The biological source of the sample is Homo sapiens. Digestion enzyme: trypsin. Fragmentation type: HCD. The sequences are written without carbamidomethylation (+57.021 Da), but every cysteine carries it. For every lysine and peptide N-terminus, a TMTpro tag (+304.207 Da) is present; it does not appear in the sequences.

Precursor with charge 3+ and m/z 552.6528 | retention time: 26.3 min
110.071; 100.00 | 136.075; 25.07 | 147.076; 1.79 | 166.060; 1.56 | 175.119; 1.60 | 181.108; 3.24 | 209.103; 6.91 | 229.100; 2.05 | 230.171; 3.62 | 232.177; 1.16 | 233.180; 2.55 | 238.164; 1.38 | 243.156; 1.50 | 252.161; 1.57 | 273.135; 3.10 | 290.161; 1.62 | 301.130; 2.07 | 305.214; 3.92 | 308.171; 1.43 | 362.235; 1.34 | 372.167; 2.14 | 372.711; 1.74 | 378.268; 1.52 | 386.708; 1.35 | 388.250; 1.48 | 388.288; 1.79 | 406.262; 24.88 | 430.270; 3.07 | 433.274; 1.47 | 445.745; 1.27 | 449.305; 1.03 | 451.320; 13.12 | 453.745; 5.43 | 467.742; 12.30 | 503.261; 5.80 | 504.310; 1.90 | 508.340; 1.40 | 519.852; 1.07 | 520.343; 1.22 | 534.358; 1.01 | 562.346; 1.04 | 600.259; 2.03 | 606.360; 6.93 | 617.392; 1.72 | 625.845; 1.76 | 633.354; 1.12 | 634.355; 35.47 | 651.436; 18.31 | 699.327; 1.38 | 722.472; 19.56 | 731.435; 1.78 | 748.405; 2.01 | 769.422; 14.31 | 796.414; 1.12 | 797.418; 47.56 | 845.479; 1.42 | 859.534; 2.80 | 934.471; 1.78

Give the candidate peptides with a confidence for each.
TPMYHAVTK, probability 99%

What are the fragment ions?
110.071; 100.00 imm(H) | 136.075; 25.07 imm(Y) | 147.076; 1.79 unassigned | 166.060; 1.56 unassigned | 175.119; 1.60 unassigned | 181.108; 3.24 int. HA-CO | 209.103; 6.91 int. HA | 229.100; 2.05 int. PM | 230.171; 3.62 unassigned | 232.177; 1.16 unassigned | 233.180; 2.55 unassigned | 238.164; 1.38 unassigned | 243.156; 1.50 unassigned | 252.161; 1.57 unassigned | 273.135; 3.10 int. YH-CO | 290.161; 1.62 unassigned | 301.130; 2.07 int. YH | 305.214; 3.92 whole tag | 308.171; 1.43 int. HAV | 362.235; 1.34 unassigned | 372.167; 2.14 int. YHA | 372.711; 1.74 unassigned | 378.268; 1.52 a(1) | 386.708; 1.35 unassigned | 388.250; 1.48 unassigned | 388.288; 1.79 unassigned | 406.262; 24.88 b(1) | 430.270; 3.07 y(5)(2+) | 433.274; 1.47 unassigned | 445.745; 1.27 unassigned | 449.305; 1.03 unassigned | 451.320; 13.12 y(1) | 453.745; 5.43 unassigned | 467.742; 12.30 b(5)(2+) | 503.261; 5.80 b(6)(2+) | 504.310; 1.90 unassigned | 508.340; 1.40 unassigned | 519.852; 1.07 unassigned | 520.343; 1.22 unassigned | 534.358; 1.01 y(2)-H2O | 562.346; 1.04 unassigned | 600.259; 2.03 int. PMYHA | 606.360; 6.93 a(3) | 617.392; 1.72 unassigned | 625.845; 1.76 y(8)(2+) | 633.354; 1.12 unassigned | 634.355; 35.47 b(3) | 651.436; 18.31 y(3) | 699.327; 1.38 int. PMYHAV | 722.472; 19.56 y(4) | 731.435; 1.78 unassigned | 748.405; 2.01 unassigned | 769.422; 14.31 a(4) | 796.414; 1.12 unassigned | 797.418; 47.56 b(4) | 845.479; 1.42 unassigned | 859.534; 2.80 y(5) | 934.471; 1.78 b(5)

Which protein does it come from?
Glutathione reductase, mitochondrial (GSR, P00390), residues 448 to 456.

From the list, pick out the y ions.
y1, y3, y4, y5 and y8.